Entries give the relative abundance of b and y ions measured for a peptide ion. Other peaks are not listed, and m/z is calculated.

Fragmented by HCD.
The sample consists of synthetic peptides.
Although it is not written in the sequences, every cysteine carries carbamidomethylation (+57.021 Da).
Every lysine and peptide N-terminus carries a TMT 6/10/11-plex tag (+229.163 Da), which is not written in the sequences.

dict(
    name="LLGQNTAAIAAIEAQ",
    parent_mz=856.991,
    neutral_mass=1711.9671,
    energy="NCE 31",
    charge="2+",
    Mz=np.array([147.08, 218.11, 343.25, 347.16, 456.34, 460.24, 513.36, 531.28, 602.31, 641.42, 755.46, 856.51, 927.55, 998.58, 1111.67, 1182.70, 1253.74, 1366.83, 1495.87]),
    i=np.array([63, 63, 9, 14, 9, 11, 3, 3, 3, 9, 9, 17, 26, 100, 40, 29, 37, 11, 6]),
    assignment=["y1", "y2", "b1", "y3", "b2", "y4", "b3", "y5", "y6", "b4", "b5", "b6", "b7", "b8", "b9", "b10", "b11", "b12", "b13"]
)

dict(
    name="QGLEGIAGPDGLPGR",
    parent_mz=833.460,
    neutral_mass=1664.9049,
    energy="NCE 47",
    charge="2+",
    Mz=np.array([175.12, 232.14, 329.19, 356.19, 358.23, 415.25, 442.28, 499.30, 528.33, 657.38, 711.38, 714.40, 768.40, 827.48, 839.44, 898.52, 955.54, 1009.54, 1167.62]),
    i=np.array([55, 5, 64, 3, 57, 57, 11, 100, 26, 23, 3, 45, 4, 14, 3, 7, 4, 4, 1]),
    assignment=["y1", "y2", "y3", "y7(2+)", "b1", "b2", "y4", "y5", "b3", "b4", "y7", "b5", "y8", "b6", "y9", "b7", "b8", "y11", "b10"]
)

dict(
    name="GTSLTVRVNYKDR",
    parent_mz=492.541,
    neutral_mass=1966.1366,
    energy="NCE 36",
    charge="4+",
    Mz=np.array([175.12, 462.76, 475.27, 512.29, 560.01, 588.36, 598.35, 689.40]),
    i=np.array([57, 7, 36, 14, 7, 14, 100, 7]),
    assignment=["y1", "y5(2+)", "b3", "y6(2+)", "b11(3+)", "b4", "b12(3+)", "b5"]
)

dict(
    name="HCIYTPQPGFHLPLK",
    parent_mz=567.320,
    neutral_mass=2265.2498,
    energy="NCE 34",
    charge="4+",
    Mz=np.array([184.12, 264.13, 293.71, 320.68, 367.23, 376.28, 402.21, 418.78, 452.73, 489.36, 501.26, 527.26, 569.35, 586.41, 640.34, 681.91, 699.50, 732.43, 803.41, 836.56, 904.45, 1137.70]),
    i=np.array([2, 25, 10, 18, 21, 24, 7, 2, 2, 9, 1, 42, 31, 100, 24, 8, 15, 2, 8, 3, 5, 4]),
    assignment=["b1(2+)", "b2(2+)", "y3(2+)", "b3(2+)", "b1", "y1", "b4(2+)", "y5(2+)", "b5(2+)", "y2", "b6(2+)", "b2", "y8(2+)", "y3", "b3", "y10(2+)", "y4", "y11(2+)", "b4", "y5", "b5", "y8"]
)

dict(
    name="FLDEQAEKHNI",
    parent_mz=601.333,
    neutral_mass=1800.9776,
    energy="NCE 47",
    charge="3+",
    Mz=np.array([132.10, 246.14, 377.24, 383.20, 490.32, 605.35, 710.40, 734.39, 740.46, 862.45, 869.50, 933.49, 1062.53]),
    i=np.array([2, 5, 66, 8, 33, 100, 4, 29, 2, 13, 1, 5, 6]),
    assignment=["y1", "y2", "b1", "y3", "b2", "b3", "b8(2+)", "b4", "y4", "b5", "y5", "b6", "b7"]
)

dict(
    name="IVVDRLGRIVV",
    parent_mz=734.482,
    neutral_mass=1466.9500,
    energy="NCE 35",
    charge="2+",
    Mz=np.array([217.15, 343.25, 406.78, 442.32, 486.34, 513.82, 541.39, 543.36, 563.36, 569.87, 626.41, 656.42, 675.94, 812.55, 1026.64, 1125.71, 1251.81]),
    i=np.array([5, 37, 23, 16, 5, 5, 7, 5, 2, 47, 14, 100, 60, 65, 2, 7, 2]),
    assignment=["y2", "b1", "y7(2+)", "b2", "y4", "y9(2+)", "b3", "y5", "y10(2+)", "b8(2+)", "b9(2+)", "b4", "b10(2+)", "y7", "y9", "y10", "b9"]
)

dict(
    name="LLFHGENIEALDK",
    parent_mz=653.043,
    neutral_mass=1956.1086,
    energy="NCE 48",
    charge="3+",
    Mz=np.array([343.25, 370.74, 376.28, 399.25, 456.34, 463.77, 491.30, 520.79, 577.33, 603.41, 675.42, 740.47, 797.49, 804.47, 1040.57]),
    i=np.array([49, 31, 44, 29, 84, 15, 19, 13, 1, 100, 10, 6, 2, 6, 1]),
    assignment=["b1", "b4(2+)", "y1", "b5(2+)", "b2", "b6(2+)", "y2", "b7(2+)", "b8(2+)", "b3", "y4", "b4", "b5", "y5", "b7"]
)

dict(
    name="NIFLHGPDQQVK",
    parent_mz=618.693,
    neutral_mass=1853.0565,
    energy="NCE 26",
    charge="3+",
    Mz=np.array([344.21, 366.23, 376.28, 427.76, 456.27, 457.30, 472.27, 475.34, 500.78, 504.80, 562.31, 569.31, 603.40, 604.37, 626.34, 690.37, 699.39, 717.45, 731.46, 739.90, 846.49, 854.51, 911.53, 943.54, 1000.56, 1123.61]),
    i=np.array([3, 4, 42, 36, 44, 6, 35, 41, 100, 4, 85, 30, 28, 18, 30, 40, 3, 57, 38, 24, 9, 68, 18, 25, 33, 2]),
    assignment=["b1", "y4(2+)", "y1", "b5(2+)", "b6(2+)", "b2", "y6(2+)", "y2", "y7(2+)", "b7(2+)", "b8(2+)", "y8(2+)", "y3", "b3", "b9(2+)", "b10(2+)", "y10(2+)", "b4", "y4", "b11(2+)", "y5", "b5", "b6", "y6", "y7", "b8"]
)

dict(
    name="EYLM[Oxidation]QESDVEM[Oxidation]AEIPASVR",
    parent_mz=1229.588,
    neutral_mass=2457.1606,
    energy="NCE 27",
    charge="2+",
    Mz=np.array([175.12, 359.21, 361.22, 522.28, 529.31, 635.36, 642.39, 771.44, 782.40, 842.47, 910.45, 989.51, 1039.50, 1118.55, 1126.53, 1217.62, 1241.56, 1340.62, 1419.68, 1469.67, 1929.87]),
    i=np.array([19, 22, 5, 16, 100, 24, 32, 8, 11, 8, 5, 11, 14, 8, 5, 22, 27, 5, 5, 8, 5]),
    assignment=["y1", "b1", "y3", "b2", "y5", "b3", "y6", "y7", "b4", "y8", "b5", "y9", "b6", "y10", "b7", "y11", "b8", "b9", "y13", "b10", "b14"]
)

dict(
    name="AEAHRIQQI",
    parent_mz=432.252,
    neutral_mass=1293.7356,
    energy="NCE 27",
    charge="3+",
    Mz=np.array([132.10, 260.16, 301.21, 319.68, 388.22, 397.74, 430.25, 433.25, 454.27, 501.29, 518.30, 582.33, 638.35, 657.40, 794.46]),
    i=np.array([25, 7, 7, 8, 1, 54, 46, 26, 19, 22, 100, 71, 2, 8, 1]),
    assignment=["y1", "y2", "b1", "b4(2+)", "y3", "y6(2+)", "b2", "y7(2+)", "b6(2+)", "b3", "b7(2+)", "b8(2+)", "b4", "y5", "y6"]
)

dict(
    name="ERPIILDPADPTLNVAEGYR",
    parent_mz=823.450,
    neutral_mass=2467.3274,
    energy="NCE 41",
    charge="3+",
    Mz=np.array([175.12, 258.16, 338.18, 359.21, 363.23, 395.20, 419.77, 476.31, 515.31, 524.25, 533.83, 582.35, 595.28, 617.87, 675.38, 694.35, 725.45, 774.44, 808.39, 921.48, 951.62, 1022.53, 1066.65, 1119.58, 1234.61, 1305.64, 1349.76, 1402.70]),
    i=np.array([30, 6, 3, 9, 13, 30, 15, 14, 12, 6, 100, 6, 23, 4, 24, 20, 6, 3, 22, 16, 5, 13, 39, 61, 4, 2, 5, 6]),
    assignment=["y1", "b2(2+)", "y2", "b1", "b4(2+)", "y3", "b5(2+)", "b6(2+)", "b2", "y4", "b7(2+)", "b8(2+)", "y5", "b9(2+)", "b10(2+)", "y6", "b4", "b12(2+)", "y7", "y8", "b6", "y9", "b7", "y10", "y11", "y12", "b10", "y13"]
)